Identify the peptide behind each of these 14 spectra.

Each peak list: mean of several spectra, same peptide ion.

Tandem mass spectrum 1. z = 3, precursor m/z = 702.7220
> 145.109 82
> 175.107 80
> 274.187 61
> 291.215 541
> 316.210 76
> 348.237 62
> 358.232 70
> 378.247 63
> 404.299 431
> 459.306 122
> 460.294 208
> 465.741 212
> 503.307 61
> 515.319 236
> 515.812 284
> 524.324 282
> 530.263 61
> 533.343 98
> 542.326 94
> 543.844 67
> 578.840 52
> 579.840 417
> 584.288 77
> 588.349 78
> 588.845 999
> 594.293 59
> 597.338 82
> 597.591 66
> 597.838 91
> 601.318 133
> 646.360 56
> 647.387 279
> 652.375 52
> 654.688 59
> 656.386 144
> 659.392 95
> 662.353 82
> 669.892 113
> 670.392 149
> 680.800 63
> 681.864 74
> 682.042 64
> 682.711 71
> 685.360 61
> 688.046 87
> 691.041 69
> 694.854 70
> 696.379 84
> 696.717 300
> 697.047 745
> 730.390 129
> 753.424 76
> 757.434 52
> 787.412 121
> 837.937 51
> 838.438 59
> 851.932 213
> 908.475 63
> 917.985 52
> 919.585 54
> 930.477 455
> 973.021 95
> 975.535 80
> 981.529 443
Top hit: (+144.10)-GRNEITDEQK(+144.10)NEIK(+144.10) (0.99)
Identified fragments: [(291.215, "y1 +K(+144.10)"), (404.299, "y2 +I"), (533.343, "y3 +E"), (647.387, "y4 +N"), (919.585, "y5 +K(+144.10)"), (460.294, "y5^2+"), (524.324, "y6^2+ +Q"), (588.845, "y7^2+ +E"), (646.360, "y8^2+ +D"), (753.424, "y10^2+ +IT"), (358.232, "b2 +(+144.10)-GR"), (601.318, "b4 +NE"), (930.477, "b7 +ITD"), (465.741, "b7^2+"), (530.263, "b8^2+ +E"), (594.293, "b9^2+ +Q"), (730.390, "b10^2+ +K(+144.10)"), (787.412, "b11^2+ +N"), (851.932, "b12^2+ +E"), (908.475, "b13^2+ +I"), (274.187, "y1-NH3"), (515.812, "y6-NH3^2+"), (579.840, "y7-H2O^2+"), (584.288, "b4-NH3"), (696.717, "p-H2O^3+"), (697.047, "p-NH3^3+"), (145.109, "tag ion")]

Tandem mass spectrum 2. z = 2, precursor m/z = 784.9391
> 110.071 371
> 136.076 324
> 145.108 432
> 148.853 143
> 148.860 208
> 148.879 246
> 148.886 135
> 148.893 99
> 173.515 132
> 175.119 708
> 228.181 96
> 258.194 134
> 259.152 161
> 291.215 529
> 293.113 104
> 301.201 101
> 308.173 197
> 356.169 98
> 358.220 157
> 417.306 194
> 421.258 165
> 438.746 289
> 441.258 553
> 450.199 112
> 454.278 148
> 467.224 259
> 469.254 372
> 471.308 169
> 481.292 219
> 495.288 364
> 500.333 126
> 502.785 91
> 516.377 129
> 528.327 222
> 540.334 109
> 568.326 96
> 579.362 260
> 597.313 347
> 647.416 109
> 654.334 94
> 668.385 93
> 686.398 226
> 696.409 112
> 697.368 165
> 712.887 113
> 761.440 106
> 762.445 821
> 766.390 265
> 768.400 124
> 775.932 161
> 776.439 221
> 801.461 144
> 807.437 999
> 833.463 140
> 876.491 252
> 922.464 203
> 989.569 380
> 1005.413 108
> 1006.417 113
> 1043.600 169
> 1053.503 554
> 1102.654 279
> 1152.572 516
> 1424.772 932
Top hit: (+144.10)-K(+144.10)VMDNLIYER (0.99)
Identified fragments: [(175.119, "y1 +R"), (467.224, "y3 +YE"), (807.437, "y6 +NLI"), (922.464, "y7 +D"), (1053.503, "y8 +M"), (1152.572, "y9 +V"), (417.306, "b1 +(+144.10)-K(+144.10)"), (516.377, "b2 +V"), (647.416, "b3 +M"), (762.445, "b4 +D"), (876.491, "b5 +N"), (438.746, "b5^2+"), (989.569, "b6 +L"), (495.288, "b6^2+"), (1102.654, "b7 +I"), (450.199, "y3-NH3"), (775.932, "p-H2O^2+"), (293.113, "internal YE"), (136.076, "Imm-Y"), (145.108, "tag ion"), (776.439, "p-H2O^2+ 13C")]

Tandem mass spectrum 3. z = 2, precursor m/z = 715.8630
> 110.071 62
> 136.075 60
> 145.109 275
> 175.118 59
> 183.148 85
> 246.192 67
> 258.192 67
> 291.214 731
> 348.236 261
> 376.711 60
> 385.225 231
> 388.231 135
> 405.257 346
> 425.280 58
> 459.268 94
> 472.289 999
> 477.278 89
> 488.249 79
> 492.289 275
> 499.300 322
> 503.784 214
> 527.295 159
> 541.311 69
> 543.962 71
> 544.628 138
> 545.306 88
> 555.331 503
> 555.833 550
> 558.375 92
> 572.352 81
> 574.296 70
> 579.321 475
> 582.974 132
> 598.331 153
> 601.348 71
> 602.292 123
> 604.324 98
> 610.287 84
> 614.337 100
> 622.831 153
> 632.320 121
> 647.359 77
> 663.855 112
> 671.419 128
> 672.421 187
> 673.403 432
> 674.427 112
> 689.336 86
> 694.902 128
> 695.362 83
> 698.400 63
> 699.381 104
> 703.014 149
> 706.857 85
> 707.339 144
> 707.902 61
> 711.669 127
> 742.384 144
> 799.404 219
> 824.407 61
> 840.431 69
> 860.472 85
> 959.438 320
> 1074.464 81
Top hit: (+144.10)-IVDC(+57.02)GYSSNK(+144.10) (0.99)
Identified fragments: [(291.214, "y1 +K(+144.10)"), (405.257, "y2 +N"), (492.289, "y3 +S"), (579.321, "y4 +S"), (742.384, "y5 +Y"), (799.404, "y6 +G"), (959.438, "y7 +C(+57.02)"), (1074.464, "y8 +D"), (258.192, "b1 +(+144.10)-I"), (472.289, "b3 +VD"), (632.320, "b4 +C(+57.02)"), (689.336, "b5 +G"), (388.231, "y2-NH3"), (604.324, "a4"), (706.857, "p-H2O^2+"), (136.075, "Imm-Y"), (145.109, "tag ion")]

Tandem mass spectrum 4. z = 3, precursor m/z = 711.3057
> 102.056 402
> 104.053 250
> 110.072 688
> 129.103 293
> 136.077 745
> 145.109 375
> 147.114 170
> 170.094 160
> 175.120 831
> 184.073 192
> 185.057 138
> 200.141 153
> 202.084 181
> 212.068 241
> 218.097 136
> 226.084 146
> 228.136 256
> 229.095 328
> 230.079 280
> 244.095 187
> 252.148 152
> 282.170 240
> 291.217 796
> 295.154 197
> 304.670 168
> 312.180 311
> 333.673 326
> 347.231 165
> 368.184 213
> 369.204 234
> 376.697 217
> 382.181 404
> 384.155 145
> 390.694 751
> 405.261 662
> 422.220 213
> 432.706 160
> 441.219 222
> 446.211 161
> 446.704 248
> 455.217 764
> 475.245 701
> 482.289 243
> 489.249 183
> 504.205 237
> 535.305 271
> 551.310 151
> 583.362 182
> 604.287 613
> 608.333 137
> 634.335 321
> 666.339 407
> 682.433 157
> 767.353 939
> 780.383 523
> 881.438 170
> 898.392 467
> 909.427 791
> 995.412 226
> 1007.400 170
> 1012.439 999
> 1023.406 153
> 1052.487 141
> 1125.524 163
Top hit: (+144.10)-HSLS(+79.97)DNEINMYEYHR (0.95)
Identified fragments: [(175.120, "y1 +R"), (312.180, "y2 +H"), (475.245, "y3 +Y"), (604.287, "y4 +E"), (767.353, "y5 +Y"), (898.392, "y6 +M"), (1012.439, "y7 +N"), (1125.524, "y8 +I"), (282.170, "b1 +(+144.10)-H"), (369.204, "b2 +S"), (482.289, "b3 +L"), (1007.400, "b7"), (504.205, "b7^2+"), (295.154, "y2-NH3"), (995.412, "y7-NH3"), (551.310, "b4-H3PO4"), (666.339, "b5-H3PO4"), (333.673, "b5-H3PO4^2+"), (780.383, "b6-H3PO4"), (390.694, "b6-H3PO4^2+"), (909.427, "b7-H3PO4"), (455.217, "b7-H3PO4^2+"), (200.141, "internal IN-CO"), (202.084, "internal DN-CO"), (226.084, "internal NE-H2O"), (228.136, "internal IN"), (230.079, "internal DN"), (244.095, "internal NE"), (102.056, "Imm-E"), (104.053, "Imm-M"), (110.072, "Imm-H"), (136.077, "Imm-Y"), (145.109, "tag ion")]

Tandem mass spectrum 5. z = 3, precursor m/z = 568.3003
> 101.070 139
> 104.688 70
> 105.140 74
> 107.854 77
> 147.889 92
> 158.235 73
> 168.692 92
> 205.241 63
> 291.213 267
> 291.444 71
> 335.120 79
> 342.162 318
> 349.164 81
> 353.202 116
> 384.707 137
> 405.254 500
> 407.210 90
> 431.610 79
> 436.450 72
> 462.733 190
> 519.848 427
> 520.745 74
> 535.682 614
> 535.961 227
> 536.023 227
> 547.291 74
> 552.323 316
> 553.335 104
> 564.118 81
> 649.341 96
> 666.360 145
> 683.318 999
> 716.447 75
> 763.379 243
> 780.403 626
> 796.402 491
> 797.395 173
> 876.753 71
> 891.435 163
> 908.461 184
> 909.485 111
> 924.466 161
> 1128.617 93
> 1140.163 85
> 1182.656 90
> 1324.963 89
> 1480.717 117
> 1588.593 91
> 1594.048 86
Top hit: (+144.10)-HATNNIQNNFNK(+144.10) (0.99)
Identified fragments: [(291.213, "y1 +K(+144.10)"), (405.254, "y2 +N"), (552.323, "y3 +F"), (666.360, "y4 +N"), (780.403, "y5 +N"), (908.461, "y6 +Q"), (353.202, "b2 +(+144.10)-HA"), (649.341, "y4-NH3"), (763.379, "y5-NH3"), (891.435, "y6-NH3"), (101.070, "Imm-Q"), (553.335, "y3 13C")]

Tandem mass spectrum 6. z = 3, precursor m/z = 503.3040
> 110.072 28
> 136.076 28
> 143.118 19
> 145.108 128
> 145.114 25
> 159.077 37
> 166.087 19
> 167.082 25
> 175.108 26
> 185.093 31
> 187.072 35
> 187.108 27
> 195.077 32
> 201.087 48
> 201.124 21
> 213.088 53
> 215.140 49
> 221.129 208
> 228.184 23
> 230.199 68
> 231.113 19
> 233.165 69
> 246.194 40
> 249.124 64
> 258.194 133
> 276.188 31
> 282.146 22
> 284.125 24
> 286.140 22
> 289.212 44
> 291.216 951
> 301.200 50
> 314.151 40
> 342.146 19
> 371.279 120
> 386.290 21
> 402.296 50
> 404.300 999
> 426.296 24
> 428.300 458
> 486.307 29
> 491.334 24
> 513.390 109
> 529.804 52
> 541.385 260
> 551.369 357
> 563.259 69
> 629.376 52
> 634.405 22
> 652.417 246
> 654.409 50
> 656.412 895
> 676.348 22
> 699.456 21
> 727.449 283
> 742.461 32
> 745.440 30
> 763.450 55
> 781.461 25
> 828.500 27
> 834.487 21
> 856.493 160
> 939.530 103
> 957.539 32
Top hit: (+144.10)-LLGIDAETFLK(+144.10) (0.99)
Identified fragments: [(291.216, "y1 +K(+144.10)"), (404.300, "y2 +L"), (551.369, "y3 +F"), (276.188, "y3^2+"), (652.417, "y4 +T"), (781.461, "y5 +E"), (258.194, "b1 +(+144.10)-L"), (371.279, "b2 +L"), (428.300, "b3 +G"), (541.385, "b4 +I"), (656.412, "b5 +D"), (727.449, "b6 +A"), (856.493, "b7 +E"), (957.539, "b8 +T"), (386.290, "y2-H2O"), (634.405, "y4-H2O"), (763.450, "y5-H2O"), (834.487, "y6-H2O"), (939.530, "b8-H2O"), (230.199, "a1"), (513.390, "a4"), (699.456, "a6"), (828.500, "a7"), (159.077, "internal DA-CO"), (187.072, "internal DA"), (201.087, "internal AE"), (221.129, "internal TF-CO"), (231.113, "internal TF-H2O"), (249.124, "internal TF"), (286.140, "internal GID"), (145.108, "tag ion")]

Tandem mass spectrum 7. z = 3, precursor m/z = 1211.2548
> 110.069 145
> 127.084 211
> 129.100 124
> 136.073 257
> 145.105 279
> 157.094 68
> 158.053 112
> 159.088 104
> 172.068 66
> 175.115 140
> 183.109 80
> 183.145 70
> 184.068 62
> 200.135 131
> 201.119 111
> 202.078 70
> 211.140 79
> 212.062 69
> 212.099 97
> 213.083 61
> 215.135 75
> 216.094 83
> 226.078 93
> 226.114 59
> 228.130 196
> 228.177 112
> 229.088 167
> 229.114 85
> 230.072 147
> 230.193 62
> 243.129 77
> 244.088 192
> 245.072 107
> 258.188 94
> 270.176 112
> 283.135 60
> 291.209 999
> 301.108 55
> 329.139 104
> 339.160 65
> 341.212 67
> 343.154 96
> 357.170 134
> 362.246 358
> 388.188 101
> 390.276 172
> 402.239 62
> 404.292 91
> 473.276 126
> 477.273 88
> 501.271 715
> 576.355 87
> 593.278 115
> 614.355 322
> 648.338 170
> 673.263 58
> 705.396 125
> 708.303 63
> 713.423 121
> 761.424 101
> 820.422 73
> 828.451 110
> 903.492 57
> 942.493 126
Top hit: (+144.10)-INEIVDNIIDVNSDEC(+57.02)NLSHEMIDEWVK(+144.10) (0.90)
Identified fragments: [(291.209, "y1 +K(+144.10)"), (390.276, "y2 +V"), (576.355, "y3 +W"), (705.396, "y4 +E"), (820.422, "y5 +D"), (258.188, "b1 +(+144.10)-I"), (501.271, "b3 +NE"), (614.355, "b4 +I"), (713.423, "b5 +V"), (828.451, "b6 +D"), (942.493, "b7 +N"), (230.193, "a1"), (473.276, "a3"), (329.139, "internal VDN"), (339.160, "internal NEI-H2O"), (341.212, "internal NII"), (343.154, "internal DNI"), (357.170, "internal NEI"), (110.069, "Imm-H"), (159.088, "Imm-W"), (145.105, "tag ion")]

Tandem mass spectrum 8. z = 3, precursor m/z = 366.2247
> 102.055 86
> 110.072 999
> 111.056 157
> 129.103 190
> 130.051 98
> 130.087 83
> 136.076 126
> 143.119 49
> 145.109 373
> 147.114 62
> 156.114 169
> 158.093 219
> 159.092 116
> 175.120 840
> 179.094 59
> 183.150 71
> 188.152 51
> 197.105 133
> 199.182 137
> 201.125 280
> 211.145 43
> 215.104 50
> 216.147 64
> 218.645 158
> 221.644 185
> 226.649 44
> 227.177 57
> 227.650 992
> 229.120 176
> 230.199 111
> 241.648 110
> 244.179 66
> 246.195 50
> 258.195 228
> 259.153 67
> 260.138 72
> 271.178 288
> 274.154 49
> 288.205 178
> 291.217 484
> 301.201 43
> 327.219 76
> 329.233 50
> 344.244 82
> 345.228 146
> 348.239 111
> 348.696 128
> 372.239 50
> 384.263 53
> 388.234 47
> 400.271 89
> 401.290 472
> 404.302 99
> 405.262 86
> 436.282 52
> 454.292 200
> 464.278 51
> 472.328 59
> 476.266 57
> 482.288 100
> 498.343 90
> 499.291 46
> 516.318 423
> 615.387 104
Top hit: (+144.10)-LSHVDLLR (0.99)
Identified fragments: [(175.120, "y1 +R"), (288.205, "y2 +L"), (401.290, "y3 +L"), (516.318, "y4 +D"), (615.387, "y5 +V"), (258.195, "b1 +(+144.10)-L"), (345.228, "b2 +S"), (482.288, "b3 +H"), (241.648, "b3^2+"), (348.696, "b5^2+ +VD"), (158.093, "y1-NH3"), (271.178, "y2-NH3"), (384.263, "y3-NH3"), (499.291, "y4-NH3"), (327.219, "b2-H2O"), (464.278, "b3-H2O"), (230.199, "a1"), (454.292, "a3"), (199.182, "internal LL-CO"), (201.125, "internal DL-CO"), (215.104, "internal VD"), (227.177, "internal LL"), (229.120, "internal DL"), (110.072, "Imm-H"), (145.109, "tag ion")]

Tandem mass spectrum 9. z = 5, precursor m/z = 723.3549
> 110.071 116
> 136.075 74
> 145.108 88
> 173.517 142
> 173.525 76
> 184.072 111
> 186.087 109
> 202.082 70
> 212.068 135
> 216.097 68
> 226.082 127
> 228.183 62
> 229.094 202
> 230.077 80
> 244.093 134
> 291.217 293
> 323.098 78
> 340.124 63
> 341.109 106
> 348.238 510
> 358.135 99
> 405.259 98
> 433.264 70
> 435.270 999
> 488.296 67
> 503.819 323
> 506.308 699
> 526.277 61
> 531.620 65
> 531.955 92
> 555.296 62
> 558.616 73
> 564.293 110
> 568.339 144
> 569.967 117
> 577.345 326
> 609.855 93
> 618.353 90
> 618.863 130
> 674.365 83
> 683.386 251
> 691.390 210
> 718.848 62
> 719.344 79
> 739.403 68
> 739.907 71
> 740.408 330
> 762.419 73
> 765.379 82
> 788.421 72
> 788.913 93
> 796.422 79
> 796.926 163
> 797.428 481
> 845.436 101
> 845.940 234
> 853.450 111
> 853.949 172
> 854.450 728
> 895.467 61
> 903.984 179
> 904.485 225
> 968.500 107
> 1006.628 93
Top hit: (+144.10)-K(+144.10)K(+144.10)TTDETENNNVENNEANGDSNANAASGK(+144.10) (0.99)
Identified fragments: [(291.217, "y1 +K(+144.10)"), (348.238, "y2 +G"), (435.270, "y3 +S"), (506.308, "y4 +A"), (577.345, "y5 +A"), (691.390, "y6 +N"), (762.419, "y7 +A"), (1006.628, "b5"), (503.819, "b5^2+"), (568.339, "b6^2+ +E"), (618.863, "b7^2+ +T"), (683.386, "b8^2+ +E"), (740.408, "b9^2+ +N"), (797.428, "b10^2+ +N"), (531.955, "b10^3+"), (854.450, "b11^2+ +N"), (569.967, "b11^3+"), (903.984, "b12^2+ +V"), (968.500, "b13^2+ +E"), (488.296, "y4-H2O"), (674.365, "y6-NH3"), (609.855, "b7-H2O^2+"), (788.421, "b10-H2O^2+"), (788.913, "b10-NH3^2+"), (845.940, "b11-NH3^2+"), (895.467, "b12-NH3^2+"), (184.072, "internal SN-H2O"), (186.087, "internal AN"), (202.082, "internal SN"), (216.097, "internal ASG"), (226.082, "internal EN-H2O"), (229.094, "internal NN"), (244.093, "internal EN"), (340.124, "internal ENN-H2O"), (358.135, "internal ENN"), (145.108, "tag ion"), (904.485, "b12^2+ 13C")]

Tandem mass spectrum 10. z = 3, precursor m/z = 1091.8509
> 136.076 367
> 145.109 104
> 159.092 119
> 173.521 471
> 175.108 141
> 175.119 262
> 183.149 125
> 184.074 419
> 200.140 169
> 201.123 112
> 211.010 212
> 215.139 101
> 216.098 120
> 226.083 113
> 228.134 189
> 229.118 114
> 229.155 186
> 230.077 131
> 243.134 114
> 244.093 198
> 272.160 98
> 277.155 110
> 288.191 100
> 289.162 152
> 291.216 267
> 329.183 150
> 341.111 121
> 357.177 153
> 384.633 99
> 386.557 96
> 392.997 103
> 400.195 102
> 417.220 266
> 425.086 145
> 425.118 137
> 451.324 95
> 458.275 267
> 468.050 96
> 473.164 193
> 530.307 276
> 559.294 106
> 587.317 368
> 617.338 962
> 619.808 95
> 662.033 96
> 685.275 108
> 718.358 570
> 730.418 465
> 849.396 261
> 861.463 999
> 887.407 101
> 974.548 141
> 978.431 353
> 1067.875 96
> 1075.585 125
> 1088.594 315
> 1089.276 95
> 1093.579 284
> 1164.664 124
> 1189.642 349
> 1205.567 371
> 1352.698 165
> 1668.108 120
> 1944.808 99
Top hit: (+144.10)-IAEEMMENLLNENDMYTNIMLSLQNR (0.99)
Identified fragments: [(175.119, "y1 +R"), (289.162, "y2 +N"), (417.220, "y3 +Q"), (530.307, "y4 +L"), (617.338, "y5 +S"), (730.418, "y6 +L"), (861.463, "y7 +M"), (974.548, "y8 +I"), (1088.594, "y9 +N"), (1189.642, "y10 +T"), (1352.698, "y11 +Y"), (458.275, "b3 +(+144.10)-IAE"), (587.317, "b4 +E"), (718.358, "b5 +M"), (849.396, "b6 +M"), (978.431, "b7 +E"), (1205.567, "b9 +NL"), (400.195, "y3-NH3"), (200.140, "internal NL-CO"), (201.123, "internal LS"), (216.098, "internal TN"), (226.083, "internal EN-H2O"), (228.134, "internal NL"), (230.077, "internal ND"), (244.093, "internal EN"), (329.183, "internal TNI"), (357.177, "internal ENL"), (473.164, "internal NEND"), (136.076, "Imm-Y"), (145.109, "tag ion")]

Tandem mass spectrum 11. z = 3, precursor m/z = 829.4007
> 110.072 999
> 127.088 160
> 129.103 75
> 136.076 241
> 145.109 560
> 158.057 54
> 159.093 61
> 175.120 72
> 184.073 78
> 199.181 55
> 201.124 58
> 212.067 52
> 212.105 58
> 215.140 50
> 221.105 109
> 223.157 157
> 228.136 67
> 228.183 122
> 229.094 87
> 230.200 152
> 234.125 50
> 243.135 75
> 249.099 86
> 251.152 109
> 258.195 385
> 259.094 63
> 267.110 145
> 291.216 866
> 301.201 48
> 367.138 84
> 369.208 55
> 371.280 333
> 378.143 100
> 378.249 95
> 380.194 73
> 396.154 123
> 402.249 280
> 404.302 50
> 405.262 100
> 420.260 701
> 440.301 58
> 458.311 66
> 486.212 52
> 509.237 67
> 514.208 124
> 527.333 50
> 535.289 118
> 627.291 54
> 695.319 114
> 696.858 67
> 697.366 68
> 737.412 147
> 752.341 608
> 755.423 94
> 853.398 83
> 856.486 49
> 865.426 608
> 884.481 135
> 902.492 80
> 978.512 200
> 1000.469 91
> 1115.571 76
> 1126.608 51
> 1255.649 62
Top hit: (+144.10)-LISS(+79.97)NNFIEEHIIGC(+57.02)DEK(+144.10) (0.90); alternatively (+144.10)-LIS(+79.97)SNNFIEEHIIGC(+57.02)DEK(+144.10) (0.10)
Identified fragments for the leading candidate: [(291.216, "y1 +K(+144.10)"), (420.260, "y2 +E"), (535.289, "y3 +D"), (695.319, "y4 +C(+57.02)"), (752.341, "y5 +G"), (865.426, "y6 +I"), (978.512, "y7 +I"), (1115.571, "y8 +H"), (258.195, "b1 +(+144.10)-L"), (371.280, "b2 +I"), (458.311, "b3 +S"), (853.398, "b6 +S(+79.97)NN"), (1000.469, "b7 +F"), (402.249, "y2-H2O"), (440.301, "b3-H2O"), (527.333, "b4-H3PO4"), (755.423, "b6-H3PO4"), (902.492, "b7-H3PO4"), (230.200, "a1"), (201.124, "internal IS"), (215.140, "internal IE-CO"), (223.157, "internal HI-CO"), (229.094, "internal NN"), (243.135, "internal IE"), (249.099, "internal EH-H2O"), (251.152, "internal HI"), (259.094, "internal EE"), (267.110, "internal EH"), (378.143, "internal EEH-H2O"), (380.194, "internal EHI"), (396.154, "internal EEH"), (509.237, "internal IEEH"), (110.072, "Imm-H"), (145.109, "tag ion")]

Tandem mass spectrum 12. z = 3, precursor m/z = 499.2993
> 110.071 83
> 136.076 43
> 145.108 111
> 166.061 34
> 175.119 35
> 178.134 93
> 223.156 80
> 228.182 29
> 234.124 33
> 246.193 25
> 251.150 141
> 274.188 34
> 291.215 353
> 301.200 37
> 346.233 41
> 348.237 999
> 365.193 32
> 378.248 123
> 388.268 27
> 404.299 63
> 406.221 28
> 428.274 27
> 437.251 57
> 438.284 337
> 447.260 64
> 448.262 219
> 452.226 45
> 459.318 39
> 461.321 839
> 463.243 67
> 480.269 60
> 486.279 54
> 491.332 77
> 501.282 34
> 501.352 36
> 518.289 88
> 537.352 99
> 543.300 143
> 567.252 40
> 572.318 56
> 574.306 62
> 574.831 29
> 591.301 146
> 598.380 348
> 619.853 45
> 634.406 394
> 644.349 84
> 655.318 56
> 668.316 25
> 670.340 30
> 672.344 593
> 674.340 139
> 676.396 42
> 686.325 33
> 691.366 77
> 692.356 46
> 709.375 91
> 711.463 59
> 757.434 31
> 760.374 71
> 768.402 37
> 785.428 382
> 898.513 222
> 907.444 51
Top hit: (+144.10)-INNGELLHIGK(+144.10) (0.99)
Identified fragments: [(291.215, "y1 +K(+144.10)"), (348.237, "y2 +G"), (461.321, "y3 +I"), (598.380, "y4 +H"), (711.463, "y5 +L"), (619.853, "y10^2+"), (486.279, "b3 +(+144.10)-INN"), (543.300, "b4 +G"), (672.344, "b5 +E"), (785.428, "b6 +L"), (898.513, "b7 +L"), (518.289, "b8^2+ +H"), (574.831, "b9^2+ +I"), (274.188, "y1-NH3"), (655.318, "b5-NH3"), (768.402, "b6-NH3"), (644.349, "a5"), (757.434, "a6"), (223.156, "internal LH-CO"), (251.150, "internal LH"), (110.071, "Imm-H"), (145.108, "tag ion")]

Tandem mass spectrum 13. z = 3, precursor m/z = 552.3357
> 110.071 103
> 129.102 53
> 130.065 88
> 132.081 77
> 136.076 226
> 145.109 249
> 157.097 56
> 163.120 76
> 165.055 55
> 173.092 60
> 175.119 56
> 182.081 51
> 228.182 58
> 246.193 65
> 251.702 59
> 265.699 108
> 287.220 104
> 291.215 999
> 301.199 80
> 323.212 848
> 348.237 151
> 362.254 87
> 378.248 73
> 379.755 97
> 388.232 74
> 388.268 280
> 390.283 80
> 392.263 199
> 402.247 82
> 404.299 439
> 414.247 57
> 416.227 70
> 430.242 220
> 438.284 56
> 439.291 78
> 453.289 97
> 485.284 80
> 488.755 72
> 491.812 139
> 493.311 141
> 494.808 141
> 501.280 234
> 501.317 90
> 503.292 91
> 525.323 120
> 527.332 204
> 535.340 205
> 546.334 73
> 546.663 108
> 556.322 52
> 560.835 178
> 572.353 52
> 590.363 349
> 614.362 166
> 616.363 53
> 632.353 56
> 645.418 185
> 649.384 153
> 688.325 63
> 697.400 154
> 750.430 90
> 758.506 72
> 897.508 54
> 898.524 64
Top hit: (+144.10)-IK(+144.10)DIFTNMIK(+144.10) (0.99)
Identified fragments: [(291.215, "y1 +K(+144.10)"), (404.299, "y2 +I"), (535.340, "y3 +M"), (649.384, "y4 +N"), (750.430, "y5 +T"), (897.508, "y6 +F"), (265.699, "b2^2+ +(+144.10)-IK(+144.10)"), (645.418, "b3 +D"), (323.212, "b3^2+"), (758.506, "b4 +I"), (379.755, "b4^2+"), (453.289, "b5^2+ +F"), (560.835, "b7^2+ +TN"), (632.353, "y4-NH3"), (494.808, "b6-H2O^2+"), (546.334, "p-H2O^3+"), (546.663, "p-NH3^3+"), (388.232, "internal K(+144.10)D"), (501.317, "internal K(+144.10)DI"), (145.109, "tag ion")]

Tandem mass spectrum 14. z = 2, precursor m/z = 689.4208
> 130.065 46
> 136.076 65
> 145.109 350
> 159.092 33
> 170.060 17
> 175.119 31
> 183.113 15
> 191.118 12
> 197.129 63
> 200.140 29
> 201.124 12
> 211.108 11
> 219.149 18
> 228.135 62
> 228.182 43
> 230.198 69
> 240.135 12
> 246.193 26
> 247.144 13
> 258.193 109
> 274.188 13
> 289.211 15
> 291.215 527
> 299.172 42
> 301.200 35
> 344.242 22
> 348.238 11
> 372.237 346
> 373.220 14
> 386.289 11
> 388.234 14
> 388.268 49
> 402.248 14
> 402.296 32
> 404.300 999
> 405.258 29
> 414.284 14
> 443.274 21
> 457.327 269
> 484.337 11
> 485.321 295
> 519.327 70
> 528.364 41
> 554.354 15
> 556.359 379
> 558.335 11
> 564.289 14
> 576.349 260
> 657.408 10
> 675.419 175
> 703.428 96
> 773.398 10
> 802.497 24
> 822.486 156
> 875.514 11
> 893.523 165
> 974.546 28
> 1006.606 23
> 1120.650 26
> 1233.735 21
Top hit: (+144.10)-LNIAFVGDLK(+144.10) (0.99)
Identified fragments: [(291.215, "y1 +K(+144.10)"), (404.300, "y2 +L"), (519.327, "y3 +D"), (576.349, "y4 +G"), (675.419, "y5 +V"), (822.486, "y6 +F"), (893.523, "y7 +A"), (1006.606, "y8 +I"), (1120.650, "y9 +N"), (258.193, "b1 +(+144.10)-L"), (372.237, "b2 +N"), (485.321, "b3 +I"), (556.359, "b4 +A"), (703.428, "b5 +F"), (802.497, "b6 +V"), (974.546, "b8 +GD"), (274.188, "y1-NH3"), (386.289, "y2-H2O"), (558.335, "y4-H2O"), (657.408, "y5-H2O"), (875.514, "y7-H2O"), (230.198, "a1"), (344.242, "a2"), (457.327, "a3"), (528.364, "a4"), (200.140, "internal NI-CO"), (219.149, "internal FV-CO"), (228.135, "internal NI"), (247.144, "internal FV"), (299.172, "internal NIA"), (145.109, "tag ion")]

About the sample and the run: In terms of species, the sample is from Plasmodium falciparum. Peptides were fragmented with HCD.